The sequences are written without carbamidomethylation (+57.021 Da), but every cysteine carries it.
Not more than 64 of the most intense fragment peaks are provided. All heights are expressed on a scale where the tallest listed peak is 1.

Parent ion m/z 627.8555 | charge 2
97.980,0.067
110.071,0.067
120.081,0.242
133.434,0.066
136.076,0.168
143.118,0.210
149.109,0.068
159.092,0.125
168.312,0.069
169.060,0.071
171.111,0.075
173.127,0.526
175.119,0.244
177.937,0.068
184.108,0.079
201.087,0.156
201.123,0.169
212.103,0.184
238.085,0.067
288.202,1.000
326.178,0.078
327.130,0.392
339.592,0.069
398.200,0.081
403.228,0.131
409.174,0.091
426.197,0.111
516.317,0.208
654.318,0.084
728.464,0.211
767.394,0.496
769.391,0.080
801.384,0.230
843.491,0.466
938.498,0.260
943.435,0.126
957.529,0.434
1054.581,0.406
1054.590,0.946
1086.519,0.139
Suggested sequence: SLPNDVLIDIR (very high)
Error: -1.2 ppm
Cleavages seen: 8 of 10
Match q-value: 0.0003
Species: Pseudomonas aeruginosa
Observed mass: 1253.696 Da
Residues whose order the peaks leave open: S1-L2, V6-L7
Peaks accounted for: 288.202 (y2), 1054.590 (y9), 173.127 (a2), 843.491 (y7), 957.529 (y8), 327.130 (int PND), 175.119 (y1), 728.464 (y6), 516.317 (y4), 212.103 (int PN), 201.123 (b2), 403.228 (y3), 426.197 (int PNDV), 184.108 (int PN-CO)

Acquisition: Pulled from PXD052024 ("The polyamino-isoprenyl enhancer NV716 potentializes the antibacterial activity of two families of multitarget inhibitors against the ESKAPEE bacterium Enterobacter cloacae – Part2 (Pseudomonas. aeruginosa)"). The origin of the sample is Pseudomonas aeruginosa BWHPSA046. Lysate (1 mg/mL) incubated with CyC32yne 200 µM or DMSO overnight; click reaction with desthiobiotin-PEG3-azide; acetone precipitation; streptavidin enrichment; in-gel trypsin digestion; nanoLC-MS/MS on Q Exactive Plus (HCD). Conditions of this sample: strain: PAO1; material: total cell lysate; extract: streptavidin enrichment of desthiobiotin-clicked proteins. Digestion: trypsin. Analysis was carried out on Q Exactive Plus. Fragment peaks have been charge-reduced to 1+ wherever their charge could be determined.